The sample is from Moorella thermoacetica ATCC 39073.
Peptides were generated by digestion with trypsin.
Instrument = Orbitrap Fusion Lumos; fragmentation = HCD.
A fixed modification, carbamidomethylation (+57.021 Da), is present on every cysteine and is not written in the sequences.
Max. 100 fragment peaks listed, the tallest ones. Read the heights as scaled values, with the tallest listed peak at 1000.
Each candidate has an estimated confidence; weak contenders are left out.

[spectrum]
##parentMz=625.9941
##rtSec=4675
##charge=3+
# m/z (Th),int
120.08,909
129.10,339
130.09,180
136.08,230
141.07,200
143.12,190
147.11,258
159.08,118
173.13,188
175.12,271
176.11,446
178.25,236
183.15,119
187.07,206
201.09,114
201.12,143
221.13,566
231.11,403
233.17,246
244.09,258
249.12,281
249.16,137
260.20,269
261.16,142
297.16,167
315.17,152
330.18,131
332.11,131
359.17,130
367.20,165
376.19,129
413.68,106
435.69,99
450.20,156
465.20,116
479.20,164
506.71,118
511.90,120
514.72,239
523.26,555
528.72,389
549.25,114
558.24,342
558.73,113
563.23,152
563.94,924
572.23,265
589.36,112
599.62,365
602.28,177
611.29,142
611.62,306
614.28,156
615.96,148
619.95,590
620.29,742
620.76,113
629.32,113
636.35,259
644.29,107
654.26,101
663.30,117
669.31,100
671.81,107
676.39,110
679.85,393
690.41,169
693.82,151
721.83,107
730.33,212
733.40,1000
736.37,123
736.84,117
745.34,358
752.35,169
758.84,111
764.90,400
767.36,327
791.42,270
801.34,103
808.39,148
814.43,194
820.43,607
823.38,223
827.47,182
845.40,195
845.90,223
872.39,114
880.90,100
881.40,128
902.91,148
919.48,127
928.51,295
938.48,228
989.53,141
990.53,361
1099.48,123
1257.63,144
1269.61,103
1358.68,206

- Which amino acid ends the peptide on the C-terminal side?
  Lysine, K.

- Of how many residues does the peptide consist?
  It contains 17 residues.

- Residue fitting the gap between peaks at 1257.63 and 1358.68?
  Spacing 101.05 -> threonine (T), residue mass 101.05.

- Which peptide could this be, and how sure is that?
  FTVGITDDVTHTSLEIK
Match confidence: 0.99

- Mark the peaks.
  120.08 (imm. F) | 129.10 (y1-H2O) | 130.09 (y1-NH3) | 147.11 (y1) | 221.13 (a2) | 231.11 (b2-H2O) | 249.12 (b2) | 260.20 (y2) | 330.18 (b3-H2O) | 332.11 (int(TDD)) | 589.36 (y5) | 629.32 (y11²⁺) | 679.85 (y12²⁺) | 690.41 (y6) | 764.90 (y14²⁺) | 814.43 (y15²⁺) | 928.51 (y8) | 938.48 (precursor²⁺) | 1257.63 (y11) | 1269.61 (b12-H2O) | 1358.68 (y12)

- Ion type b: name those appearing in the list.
  b2.